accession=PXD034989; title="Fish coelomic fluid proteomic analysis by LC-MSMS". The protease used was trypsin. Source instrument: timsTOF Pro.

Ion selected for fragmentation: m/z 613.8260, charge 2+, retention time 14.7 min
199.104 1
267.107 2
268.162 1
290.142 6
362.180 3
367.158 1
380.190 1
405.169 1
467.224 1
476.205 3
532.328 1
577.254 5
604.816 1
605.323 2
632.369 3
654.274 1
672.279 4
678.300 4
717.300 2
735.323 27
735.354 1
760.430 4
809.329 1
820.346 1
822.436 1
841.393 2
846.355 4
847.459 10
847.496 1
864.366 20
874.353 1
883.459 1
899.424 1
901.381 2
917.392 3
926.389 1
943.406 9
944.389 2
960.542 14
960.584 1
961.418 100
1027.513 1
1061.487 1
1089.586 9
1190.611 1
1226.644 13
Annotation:
m/z 632.369: y(6)
m/z 760.430: y(7)
m/z 847.459: y(8)
m/z 960.542: y(9)
m/z 1089.586: y(10)
m/z 267.107: b(2)
m/z 380.190: b(3)
m/z 467.224: b(4)
m/z 362.180: b(3)-H2O
m/z 604.816: precursor-H2O++
m/z 1226.644: precursor
Putative IDs: {"HEISQTVVSAR": "99%"}
Modified residues: none
Mass error: -3.3 ppm
Cleavages seen: 5 of 10
Order taken from the database: T6-R11